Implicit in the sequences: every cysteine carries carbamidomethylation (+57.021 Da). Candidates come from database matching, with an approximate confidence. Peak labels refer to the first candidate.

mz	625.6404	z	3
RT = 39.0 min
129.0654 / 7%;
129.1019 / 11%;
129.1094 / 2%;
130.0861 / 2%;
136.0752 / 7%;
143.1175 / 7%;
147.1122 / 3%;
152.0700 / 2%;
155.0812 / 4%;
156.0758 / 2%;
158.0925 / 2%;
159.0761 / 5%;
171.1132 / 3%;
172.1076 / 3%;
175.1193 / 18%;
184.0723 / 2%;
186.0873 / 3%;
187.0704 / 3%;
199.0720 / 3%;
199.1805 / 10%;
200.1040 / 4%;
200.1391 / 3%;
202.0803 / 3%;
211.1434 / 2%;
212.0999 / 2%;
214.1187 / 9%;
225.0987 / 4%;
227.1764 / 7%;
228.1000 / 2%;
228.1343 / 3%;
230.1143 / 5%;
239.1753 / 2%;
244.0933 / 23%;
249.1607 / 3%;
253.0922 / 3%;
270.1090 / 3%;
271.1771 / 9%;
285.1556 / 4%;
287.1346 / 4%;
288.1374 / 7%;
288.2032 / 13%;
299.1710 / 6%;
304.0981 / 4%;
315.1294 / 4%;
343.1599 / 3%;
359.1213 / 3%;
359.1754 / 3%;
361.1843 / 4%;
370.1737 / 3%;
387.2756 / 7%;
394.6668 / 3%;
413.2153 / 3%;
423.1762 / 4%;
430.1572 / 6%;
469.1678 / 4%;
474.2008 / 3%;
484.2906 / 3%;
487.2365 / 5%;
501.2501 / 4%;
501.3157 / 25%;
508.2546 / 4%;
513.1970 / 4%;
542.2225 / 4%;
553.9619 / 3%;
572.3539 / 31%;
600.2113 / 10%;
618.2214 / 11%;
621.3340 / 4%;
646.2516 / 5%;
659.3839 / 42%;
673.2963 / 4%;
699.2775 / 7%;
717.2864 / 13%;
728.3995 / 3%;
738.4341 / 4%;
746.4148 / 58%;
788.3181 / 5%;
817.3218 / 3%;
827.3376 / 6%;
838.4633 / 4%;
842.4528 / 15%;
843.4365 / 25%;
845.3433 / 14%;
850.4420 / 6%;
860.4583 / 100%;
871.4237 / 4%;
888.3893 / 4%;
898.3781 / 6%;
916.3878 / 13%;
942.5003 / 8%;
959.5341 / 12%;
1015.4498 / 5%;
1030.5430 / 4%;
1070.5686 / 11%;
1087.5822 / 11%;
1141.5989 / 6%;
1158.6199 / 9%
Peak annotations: 175.1193: y1 | 288.2032: y2 | 387.2756: y3 | 501.3157: y4 | 572.3539: y5 | 659.3839: y6 | 746.4148: y7 | 860.4583: y8 | 959.5341: y9 | 1087.5822: y11 | 1158.6199: y12 | 129.0654: b2 | 244.0933: b3 | 315.1294: b4 | 430.1572: b5 | 618.2214: b7 | 717.2864: b8 | 788.3181: b9 | 845.3433: b10 | 916.3878: b11 | 1015.4498: b12 | 158.0925: y1-NH3 | 271.1771: y2-NH3 | 484.2906: y4-NH3 | 728.3995: y7-H2O | 842.4528: y8-H2O | 843.4365: y8-NH3 | 942.5003: y9-NH3 | 1070.5686: y11-NH3 | 1141.5989: y12-NH3 | 469.1678: b6-H2O | 600.2113: b7-H2O | 699.2775: b8-H2O | 827.3376: b10-H2O | 898.3781: b11-H2O | 287.1346: a4 | 888.3893: a11 | 143.1175: VA-CO internal | 159.0761: SA internal | 171.1132: VA internal | 184.0723: NS-H2O internal | 186.0873: AN internal | 187.0704: DA internal | 200.1040: AGA internal | 202.0803: NS internal | 214.1187: VN internal | 228.1343: VAG internal | 285.1556: AVN internal | 288.1374: GMV internal | 299.1710: VAGA internal | 304.0981: DGM internal | 359.1213: GDAD internal | 359.1754: GMVA internal
Putative peptide: AGDADGMVAGAVNSSANVLR
Estimated confidence: 0.99
PTMs: none
Calculated mass: 1873.8952 Da
Precursor mass error: +2.2 ppm
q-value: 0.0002
From protein: Phosphate acetyltransferase (pta, B0M9X1)
Taxon: Anaerostipes caccae
Residues the ladder does not order: A1-G2, G6-M7

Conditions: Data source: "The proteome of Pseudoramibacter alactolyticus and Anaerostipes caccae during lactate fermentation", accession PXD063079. The study's record names Anaerostipes caccae and Pseudoramibacter alactolyticus. Experimental condition: material: cells; time: mid-exponential phase. The proteins were cleaved with trypsin. Instrument: Q Exactive, HCD.